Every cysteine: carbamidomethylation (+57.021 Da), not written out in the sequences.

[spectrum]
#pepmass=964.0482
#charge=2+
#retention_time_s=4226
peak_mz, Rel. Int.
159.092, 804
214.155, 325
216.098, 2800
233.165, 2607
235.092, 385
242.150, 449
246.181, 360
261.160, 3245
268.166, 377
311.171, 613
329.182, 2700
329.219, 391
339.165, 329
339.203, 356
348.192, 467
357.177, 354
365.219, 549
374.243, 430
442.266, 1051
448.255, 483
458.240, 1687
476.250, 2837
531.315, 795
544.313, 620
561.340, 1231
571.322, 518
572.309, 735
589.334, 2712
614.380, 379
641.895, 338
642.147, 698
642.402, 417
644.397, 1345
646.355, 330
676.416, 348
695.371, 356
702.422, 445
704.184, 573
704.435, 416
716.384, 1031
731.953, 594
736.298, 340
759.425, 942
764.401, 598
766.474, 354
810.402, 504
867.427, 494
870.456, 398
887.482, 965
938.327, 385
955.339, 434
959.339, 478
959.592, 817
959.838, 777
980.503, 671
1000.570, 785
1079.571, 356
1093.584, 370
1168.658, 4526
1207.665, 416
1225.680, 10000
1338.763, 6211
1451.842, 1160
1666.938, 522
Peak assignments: y12 1225.680, y13 1338.763, b2 261.160, b4 476.250, SQ internal 216.098, b5 589.334, ISQ internal 329.182, a2 233.165, b4-H2O 458.240, y6 644.397, a5 561.340, y14 1451.842, ISQI internal 442.266, y8 887.482, y5 531.315, y9 1000.570, b5-NH3 572.309, ISQ-H2O internal 311.171, y16 1666.938, b5-H2O 571.322, a4 448.255, b3 348.192, QI internal 242.150, b6 702.422, y12-H2O 1207.665, y8-NH3 870.456, IGP internal 268.166, y2 246.181, IGPA internal 339.203, IQD internal 357.177, QI-CO internal 214.155
Peptide candidates:
  FISQIIGPAIQDLGDIVK: 99%
Modified residues: none | Theoretical neutral mass: 1926.0826 Da | Mass error: -0.4 ppm | Matched intensity: 70% | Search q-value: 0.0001 | Protein: Sll1272 protein (sll1272, P73542) | Residues: 31-48 | Measured neutral mass: 1926.082 Da

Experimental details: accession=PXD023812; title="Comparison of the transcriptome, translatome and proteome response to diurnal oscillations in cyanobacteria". The biological material was derived from Synechocystis sp. PCC 6803 substr. GT-I. The digesting enzyme was trypsin. Acquisition: HCD on Q Exactive HF.